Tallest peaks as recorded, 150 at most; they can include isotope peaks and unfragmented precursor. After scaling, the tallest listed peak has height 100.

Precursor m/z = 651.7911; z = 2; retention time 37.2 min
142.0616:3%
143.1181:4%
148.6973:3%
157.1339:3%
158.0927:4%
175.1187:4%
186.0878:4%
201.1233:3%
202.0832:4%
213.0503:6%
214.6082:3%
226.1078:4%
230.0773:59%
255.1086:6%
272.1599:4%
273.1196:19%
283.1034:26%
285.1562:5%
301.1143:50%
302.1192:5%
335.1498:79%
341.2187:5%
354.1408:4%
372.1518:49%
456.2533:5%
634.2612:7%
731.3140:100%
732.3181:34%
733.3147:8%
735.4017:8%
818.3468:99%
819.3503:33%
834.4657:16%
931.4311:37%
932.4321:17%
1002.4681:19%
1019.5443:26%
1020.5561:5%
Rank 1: [+57.0215]-DGAALSPSPDC[+57.0215]R, low / D[+57.0215]GAALSPSPDC[+57.0215]R, very low
Neutral mass: 1301.568 Da
Annotated peaks (first sequence):
y1: 175.1187
y2: 335.1498
y5: 634.2612
y6: 731.3140
y7: 818.3468
y8: 931.4311
y9: 1002.4681
b2: 230.0773
b3: 301.1143
b4: 372.1518
y1-NH3: 158.0927
b3-H2O: 283.1034
b4-H2O: 354.1408
a2: 202.0832
a3: 273.1196
internal LS: 201.1233
internal ALS: 272.1599
b3 M+1: 302.1192
y6 M+1: 732.3181
y6 M+2: 733.3147
y7 M+1: 819.3503
y8 M+1: 932.4321

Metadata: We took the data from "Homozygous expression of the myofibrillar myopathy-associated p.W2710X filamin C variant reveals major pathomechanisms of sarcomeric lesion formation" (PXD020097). Organism: Mus musculus. Sample details: material: soleus muscle fiber sarcoplasm, laser-microdissected; extract: tryptic digest. Digestion of the proteins employed trypsin. Instrument used: Q Exactive.